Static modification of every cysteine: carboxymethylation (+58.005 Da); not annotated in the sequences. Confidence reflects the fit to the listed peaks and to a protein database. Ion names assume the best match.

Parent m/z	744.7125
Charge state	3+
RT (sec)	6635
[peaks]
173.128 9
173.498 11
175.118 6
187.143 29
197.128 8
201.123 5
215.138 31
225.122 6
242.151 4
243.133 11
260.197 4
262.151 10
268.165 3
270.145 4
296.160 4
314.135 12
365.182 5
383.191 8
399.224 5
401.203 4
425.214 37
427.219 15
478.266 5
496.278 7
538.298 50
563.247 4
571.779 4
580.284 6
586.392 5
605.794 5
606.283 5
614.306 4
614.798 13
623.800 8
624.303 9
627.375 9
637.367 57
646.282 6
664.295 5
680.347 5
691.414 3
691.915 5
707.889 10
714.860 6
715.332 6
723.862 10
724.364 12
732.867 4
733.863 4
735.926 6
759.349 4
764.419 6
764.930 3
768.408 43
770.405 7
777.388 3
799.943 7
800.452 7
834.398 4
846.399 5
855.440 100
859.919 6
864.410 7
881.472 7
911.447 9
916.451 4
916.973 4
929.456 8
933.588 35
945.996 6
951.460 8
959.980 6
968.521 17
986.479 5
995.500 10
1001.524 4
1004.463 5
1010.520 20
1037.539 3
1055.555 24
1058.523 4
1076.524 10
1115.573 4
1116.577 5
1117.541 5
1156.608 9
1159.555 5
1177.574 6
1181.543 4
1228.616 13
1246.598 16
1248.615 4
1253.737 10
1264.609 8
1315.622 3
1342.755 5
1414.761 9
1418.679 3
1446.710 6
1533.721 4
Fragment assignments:
* 175.12 = y1 +R
* 262.15 = y2 +S
* 425.21 = y3 +Y
* 538.30 = y4 +L
* 637.37 = y5 +V
* 768.41 = y6 +M
* 855.44 = y7 +S
* 968.52 = y8 +L
* 1055.56 = y9 +S
* 1156.61 = y10 +T
* 1533.72 = y13 +DDF
* 859.92 = y15++ +GK
* 959.98 = y17++ +SL
* 995.50 = y18++ +A
* 243.13 = b2 +EL
* 401.20 = b4 +AS
* 929.46 = b9
* 1076.52 = b10 +F
* 1177.57 = b11 +T
* 1264.61 = b12 +S
* 732.87 = b14++ +LS
* 1037.54 = y9-H2O
* 951.46 = y17-NH3++
* 225.12 = b2-H2O
* 296.16 = b3-H2O
* 383.19 = b4-H2O
* 496.28 = b5-H2O
* 911.45 = b9-H2O
* 1058.52 = b10-H2O
* 1159.56 = b11-H2O
* 580.28 = b11-H2O++
* 1246.60 = b12-H2O
* 623.80 = b12-H2O++
* 680.35 = b13-H2O++
* 1446.71 = b14-H2O
* 723.86 = b14-H2O++
* 215.14 = a2
* 173.13 = int(SL-CO)
* 201.12 = int(SL)
* 624.30 = b12-H2O++ isotope
* 724.36 = b14-H2O++ isotope
Likeliest peptide: ELASLGKDDFTSLSMVLYSR
Posterior probability: 99%
Close rivals: none
PTMs: none
Molecular formula: C98H158N24O33S
Monoisotopic mass: 2231.1144 Da
Mass error: +0.6 ppm
Explained intensity: 59%
Bonds covered: 16 of 19
Protein match: Vitamin D-binding protein (GC, A0A8D0T3D6)
Location: 43-62
Protein's organism: Sus scrofa

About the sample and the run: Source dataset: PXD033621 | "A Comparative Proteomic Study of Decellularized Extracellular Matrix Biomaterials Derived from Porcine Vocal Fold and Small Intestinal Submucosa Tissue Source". The sample is from Sus scrofa. Experimental condition: material: vocal fold; treatment: native (not decellularized). Enzymatic digestion was performed using trypsin. Instrument for these spectra: Orbitrap Fusion.